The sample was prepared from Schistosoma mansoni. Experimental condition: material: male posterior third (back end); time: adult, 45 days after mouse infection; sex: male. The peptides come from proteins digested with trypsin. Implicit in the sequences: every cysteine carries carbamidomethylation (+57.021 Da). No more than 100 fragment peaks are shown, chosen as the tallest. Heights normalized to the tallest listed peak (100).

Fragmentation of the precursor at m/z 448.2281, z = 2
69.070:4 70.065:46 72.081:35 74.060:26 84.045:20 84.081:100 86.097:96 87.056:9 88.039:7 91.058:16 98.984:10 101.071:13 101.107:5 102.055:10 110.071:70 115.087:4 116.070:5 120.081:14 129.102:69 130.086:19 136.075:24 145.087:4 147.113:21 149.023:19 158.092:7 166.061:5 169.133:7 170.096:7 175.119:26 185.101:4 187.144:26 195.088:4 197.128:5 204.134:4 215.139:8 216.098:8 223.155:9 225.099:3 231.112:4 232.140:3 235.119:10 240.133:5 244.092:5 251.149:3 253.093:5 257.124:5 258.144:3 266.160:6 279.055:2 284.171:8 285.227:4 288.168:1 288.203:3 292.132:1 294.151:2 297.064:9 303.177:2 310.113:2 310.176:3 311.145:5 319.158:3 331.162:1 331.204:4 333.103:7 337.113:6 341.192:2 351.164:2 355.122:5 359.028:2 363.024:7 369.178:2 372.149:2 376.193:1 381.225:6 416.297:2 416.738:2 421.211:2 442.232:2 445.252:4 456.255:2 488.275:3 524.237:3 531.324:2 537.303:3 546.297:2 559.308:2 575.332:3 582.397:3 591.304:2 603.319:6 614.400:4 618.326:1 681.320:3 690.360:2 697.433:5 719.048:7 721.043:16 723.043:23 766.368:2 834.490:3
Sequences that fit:
1. TLDQQYK, fair, 80%
Observed mass: 894.442 Da
Peak identities: {"a1": 74.060, "immonium Q-NH3": 84.045, "immonium K-NH3": 84.081, "immonium L/I": 86.097, "immonium D": 88.039, "immonium Q": 101.071, "immonium K": 101.107, "y1-H2O": 129.102, "y1-NH3": 130.086, "immonium Y": 136.075, "y1": 147.113, "a2": 187.144, "b2-H2O": 197.128, "b2": 215.139, "y2": 310.176, "int. DQQ": 372.149, "y3-NH3": 421.211, "y5": 681.320}